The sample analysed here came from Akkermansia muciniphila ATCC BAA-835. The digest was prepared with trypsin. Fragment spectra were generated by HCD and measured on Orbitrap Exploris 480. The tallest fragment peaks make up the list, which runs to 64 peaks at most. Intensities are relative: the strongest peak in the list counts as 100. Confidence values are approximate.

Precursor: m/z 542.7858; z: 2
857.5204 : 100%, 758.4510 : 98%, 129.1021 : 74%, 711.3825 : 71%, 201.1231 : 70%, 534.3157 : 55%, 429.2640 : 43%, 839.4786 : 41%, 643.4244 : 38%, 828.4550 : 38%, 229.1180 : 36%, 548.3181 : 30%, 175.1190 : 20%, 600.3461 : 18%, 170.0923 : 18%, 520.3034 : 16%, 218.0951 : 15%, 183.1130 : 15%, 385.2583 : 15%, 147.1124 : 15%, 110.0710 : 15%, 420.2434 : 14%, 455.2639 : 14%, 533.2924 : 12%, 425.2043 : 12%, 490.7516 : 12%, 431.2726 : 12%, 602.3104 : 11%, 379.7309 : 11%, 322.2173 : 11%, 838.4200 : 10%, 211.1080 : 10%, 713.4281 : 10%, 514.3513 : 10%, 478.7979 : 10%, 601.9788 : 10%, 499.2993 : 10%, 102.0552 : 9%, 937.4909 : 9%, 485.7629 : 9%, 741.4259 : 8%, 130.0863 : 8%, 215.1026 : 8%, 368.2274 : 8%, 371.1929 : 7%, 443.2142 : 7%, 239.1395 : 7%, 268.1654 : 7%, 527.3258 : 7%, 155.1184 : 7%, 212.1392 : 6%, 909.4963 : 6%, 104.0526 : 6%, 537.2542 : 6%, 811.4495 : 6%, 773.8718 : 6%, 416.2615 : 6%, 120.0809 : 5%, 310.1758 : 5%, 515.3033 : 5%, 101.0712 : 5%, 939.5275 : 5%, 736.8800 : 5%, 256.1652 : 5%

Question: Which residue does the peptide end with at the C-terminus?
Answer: R (arginine).

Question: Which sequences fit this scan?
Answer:
1. NMKYYPIR	secure

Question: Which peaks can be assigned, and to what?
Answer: {"711.3825": "y5", "839.4786": "y6", "548.3181": "y4", "175.1190": "y1", "218.0951": "a2", "385.2583": "y3", "420.2434": "y6^2", "485.7629": "y7^2", "368.2274": "y3-NH3", "104.0526": "Imm-M", "537.2542": "b4"}
Likely interfering peptide: EVVDVLRQK, 2+, precursor 543.32. Ions: y1 147.1124, b2 229.1180, y3 431.2726, b4 443.2142, y5 643.4244, y6 758.4510, y7 857.5204, b8 939.5275